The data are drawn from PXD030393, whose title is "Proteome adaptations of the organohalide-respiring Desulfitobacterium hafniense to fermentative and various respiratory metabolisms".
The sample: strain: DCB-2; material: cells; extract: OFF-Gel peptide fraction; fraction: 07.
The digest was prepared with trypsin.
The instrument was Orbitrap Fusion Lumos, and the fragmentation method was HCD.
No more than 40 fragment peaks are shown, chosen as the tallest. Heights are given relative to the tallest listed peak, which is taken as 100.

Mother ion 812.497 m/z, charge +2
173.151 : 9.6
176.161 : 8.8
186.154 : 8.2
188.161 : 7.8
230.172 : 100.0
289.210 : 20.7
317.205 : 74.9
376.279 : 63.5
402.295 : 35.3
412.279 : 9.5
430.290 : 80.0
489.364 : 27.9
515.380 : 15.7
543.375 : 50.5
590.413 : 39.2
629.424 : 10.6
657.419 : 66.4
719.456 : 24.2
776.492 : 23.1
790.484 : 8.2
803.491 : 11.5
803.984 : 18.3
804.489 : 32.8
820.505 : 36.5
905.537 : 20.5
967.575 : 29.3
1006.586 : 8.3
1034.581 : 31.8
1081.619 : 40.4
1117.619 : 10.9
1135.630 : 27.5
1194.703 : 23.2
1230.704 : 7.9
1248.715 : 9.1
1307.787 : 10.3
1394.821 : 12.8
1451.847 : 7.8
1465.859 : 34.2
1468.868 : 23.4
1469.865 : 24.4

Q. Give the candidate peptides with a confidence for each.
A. (tmt)-SLLNFTETLK(tmt) - 0.99

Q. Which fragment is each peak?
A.
| m/z | ion |
|---|---|
| 230.172 | intact tag |
| 289.210 | a(1) |
| 317.205 | b(1) |
| 376.279 | y(1) |
| 402.295 | a(2) |
| 412.279 | b(2)-H2O |
| 430.290 | b(2) |
| 489.364 | y(2) |
| 515.380 | a(3) |
| 543.375 | b(3) |
| 590.413 | y(3) |
| 629.424 | a(4) |
| 657.419 | b(4) |
| 719.456 | y(4) |
| 776.492 | a(5) |
| 803.491 | parent-H2O²⁺ |
| 803.984 | parent-NH3²⁺ |
| 804.489 | b(5) |
| 820.505 | y(5) |
| 905.537 | b(6) |
| 967.575 | y(6) |
| 1006.586 | a(7) |
| 1034.581 | b(7) |
| 1081.619 | y(7) |
| 1117.619 | b(8)-H2O |
| 1135.630 | b(8) |
| 1194.703 | y(8) |
| 1230.704 | b(9)-H2O |
| 1248.715 | b(9) |
| 1307.787 | y(9) |

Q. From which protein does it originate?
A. Dihydropteroate synthase DHPS (Dhaf_3883, B8FSB1), residues 172 to 181.

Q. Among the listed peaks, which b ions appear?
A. b1, b2, b3, b4, b5, b6, b7, b8 and b9.

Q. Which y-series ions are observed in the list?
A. y1, y2, y3, y4, y5, y6, y7, y8 and y9.

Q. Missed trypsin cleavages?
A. No missed sites.